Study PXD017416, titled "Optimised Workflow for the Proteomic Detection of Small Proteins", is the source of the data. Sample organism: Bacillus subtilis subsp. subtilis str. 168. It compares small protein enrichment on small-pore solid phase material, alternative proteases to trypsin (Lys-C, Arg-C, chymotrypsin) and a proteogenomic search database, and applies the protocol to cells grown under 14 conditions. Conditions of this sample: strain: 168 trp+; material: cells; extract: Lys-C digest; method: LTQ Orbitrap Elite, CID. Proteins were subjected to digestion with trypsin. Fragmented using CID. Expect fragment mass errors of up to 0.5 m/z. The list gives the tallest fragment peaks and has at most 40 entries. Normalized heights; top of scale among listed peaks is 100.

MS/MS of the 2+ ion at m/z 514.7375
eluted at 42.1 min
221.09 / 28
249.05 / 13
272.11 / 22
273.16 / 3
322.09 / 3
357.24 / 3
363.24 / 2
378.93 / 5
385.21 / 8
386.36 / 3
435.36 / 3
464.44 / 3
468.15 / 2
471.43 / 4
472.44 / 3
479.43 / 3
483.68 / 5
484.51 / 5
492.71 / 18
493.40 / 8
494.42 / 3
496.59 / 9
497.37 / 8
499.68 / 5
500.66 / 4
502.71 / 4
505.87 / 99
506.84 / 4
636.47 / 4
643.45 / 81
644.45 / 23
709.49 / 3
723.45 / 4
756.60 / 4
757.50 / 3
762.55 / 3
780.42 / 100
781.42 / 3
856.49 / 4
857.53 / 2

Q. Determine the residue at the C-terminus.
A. Lysine, K.

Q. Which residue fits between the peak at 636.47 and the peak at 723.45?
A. A gap of 86.98 fits serine (S), residue mass 87.03.

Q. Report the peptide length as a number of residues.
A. 9 residues long.

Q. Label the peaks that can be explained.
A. y3 at 363.24, y5 at 636.47, y6 at 723.45, y7 at 780.42, y8++ at 464.44, b2 at 249.05, y7-H2O at 762.55, a2 at 221.09, parent-H2O++ at 505.87, y7 isotope at 781.42

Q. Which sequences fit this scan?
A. TFGSSWSEK, very high, 98%

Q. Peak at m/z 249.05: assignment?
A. That's b2 at m/z 249.05, in other words the first 2 residues (TF), charge 1+.

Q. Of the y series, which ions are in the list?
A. y3, y5, y6, y7 and y8.

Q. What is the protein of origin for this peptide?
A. Lichenan permease IIC component (licC, P46317), residues 63 to 71.

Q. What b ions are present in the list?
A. b2.